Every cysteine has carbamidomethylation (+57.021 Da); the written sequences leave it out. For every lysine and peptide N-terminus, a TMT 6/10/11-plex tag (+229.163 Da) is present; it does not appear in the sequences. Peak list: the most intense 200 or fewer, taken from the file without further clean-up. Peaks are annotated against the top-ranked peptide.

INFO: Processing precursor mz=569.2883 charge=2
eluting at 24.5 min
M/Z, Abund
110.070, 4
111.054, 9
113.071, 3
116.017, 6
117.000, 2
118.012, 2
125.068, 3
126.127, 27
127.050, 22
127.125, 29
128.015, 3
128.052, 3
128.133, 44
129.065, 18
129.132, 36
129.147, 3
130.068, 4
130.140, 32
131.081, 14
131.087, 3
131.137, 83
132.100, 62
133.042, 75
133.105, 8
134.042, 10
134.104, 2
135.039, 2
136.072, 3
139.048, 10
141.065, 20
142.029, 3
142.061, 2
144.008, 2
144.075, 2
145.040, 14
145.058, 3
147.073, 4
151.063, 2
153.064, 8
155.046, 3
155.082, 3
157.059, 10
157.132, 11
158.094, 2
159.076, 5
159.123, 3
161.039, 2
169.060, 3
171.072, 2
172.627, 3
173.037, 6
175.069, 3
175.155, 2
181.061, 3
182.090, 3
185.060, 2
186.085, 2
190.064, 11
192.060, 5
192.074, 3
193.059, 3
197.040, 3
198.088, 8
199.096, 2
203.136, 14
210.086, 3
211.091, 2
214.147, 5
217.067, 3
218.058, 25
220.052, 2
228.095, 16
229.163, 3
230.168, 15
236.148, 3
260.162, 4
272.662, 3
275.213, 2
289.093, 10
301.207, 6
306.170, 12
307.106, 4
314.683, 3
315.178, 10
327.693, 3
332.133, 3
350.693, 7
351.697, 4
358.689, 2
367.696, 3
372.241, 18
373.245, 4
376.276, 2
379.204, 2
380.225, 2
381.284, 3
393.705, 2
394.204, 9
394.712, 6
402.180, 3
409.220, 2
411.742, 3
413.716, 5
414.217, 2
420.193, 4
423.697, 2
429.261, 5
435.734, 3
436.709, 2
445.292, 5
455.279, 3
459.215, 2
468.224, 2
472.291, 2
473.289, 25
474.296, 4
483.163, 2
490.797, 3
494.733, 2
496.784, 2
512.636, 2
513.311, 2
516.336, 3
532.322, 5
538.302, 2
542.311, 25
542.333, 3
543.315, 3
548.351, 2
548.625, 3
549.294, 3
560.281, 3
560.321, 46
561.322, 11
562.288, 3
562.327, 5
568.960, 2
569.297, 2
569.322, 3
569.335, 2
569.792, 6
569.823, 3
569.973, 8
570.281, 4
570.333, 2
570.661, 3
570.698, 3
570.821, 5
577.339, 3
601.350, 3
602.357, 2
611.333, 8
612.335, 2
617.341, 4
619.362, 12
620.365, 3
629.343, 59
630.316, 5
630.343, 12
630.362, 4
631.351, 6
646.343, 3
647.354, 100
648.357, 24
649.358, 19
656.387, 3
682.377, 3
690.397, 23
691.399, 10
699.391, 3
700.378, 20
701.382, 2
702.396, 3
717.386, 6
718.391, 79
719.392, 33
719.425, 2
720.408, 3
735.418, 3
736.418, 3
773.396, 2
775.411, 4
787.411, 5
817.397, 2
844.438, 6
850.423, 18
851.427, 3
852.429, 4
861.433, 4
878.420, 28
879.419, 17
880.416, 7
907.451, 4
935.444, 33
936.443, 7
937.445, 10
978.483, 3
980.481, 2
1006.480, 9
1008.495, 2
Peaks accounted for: 126.127 is tag reporter | 127.125 is tag reporter | 128.133 is tag reporter | 129.065 is int(GA) | 129.132 is tag reporter | 130.068 is int(GA) iso1 | 130.140 is tag reporter | 131.081 is int(SA-28) | 131.137 is tag reporter | 132.100 is y1 | 133.042 is imm C(cam) | 133.105 is y1 iso1 | 141.065 is int(SA-18) | 157.059 is int(SS-18) | 159.076 is int(SA) | 175.069 is int(SS) | 190.064 is int(CG-28) | 203.136 is y2 | 218.058 is int(CG) | 230.168 is tag ion | 260.162 is y3 | 289.093 is int(ACG) | 301.207 is b1 | 372.241 is b2 | 373.245 is b2 iso1 | 402.180 is y4-18 | 420.193 is y4 | 445.292 is a3 | 455.279 is b3-18 | 473.289 is b3 | 474.296 is b3 iso1 | 542.311 is b4-18 | 543.315 is b4-18 iso1 | 560.281 is precursor-18(2+) | 560.321 is b4 | 561.322 is b4 iso1 | 562.327 is b4 iso2 | 619.362 is a5 | 620.365 is a5 iso1 | 629.343 is b5-18 | 630.343 is b5-18 iso1 | 631.351 is b5-18 iso2 | 647.354 is b5 | 648.357 is b5 iso1 | 649.358 is b5 iso2 | 690.397 is a6 | 691.399 is a6 iso1 | 700.378 is b6-18 | 701.382 is b6-18 iso1 | 718.391 is b6 | 719.392 is b6 iso1 | 850.423 is a7 | 851.427 is a7 iso1 | 878.420 is b7 | 879.419 is b7 iso1 | 880.416 is b7 iso2 | 907.451 is a8 | 935.444 is b8 | 936.443 is b8 iso1 | 978.483 is a9 | 1006.480 is b9
Leading candidate: AATSSACGAL [99%]
Chemical formula: C43[13C]4H81N12[15N]O17S; Theoretical neutral mass: 1136.5699 Da; Cleavages seen: 9 of 9; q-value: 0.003; Cleavage: one end was not made by the enzyme; Stretches of unproven order: none

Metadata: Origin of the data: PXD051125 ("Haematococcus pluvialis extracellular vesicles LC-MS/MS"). Sample details: organism: Haematococcus pluvialis; material: extracellular vesicles from culture medium; treatment: high light (350 µmol/m2/s) and sodium acetate (45 mM) stress; extract: exosome protein extraction kit, tryptic peptides; method: TMT labelling, HPLC fractionation, LC-MS/MS. Digestion enzyme: trypsin.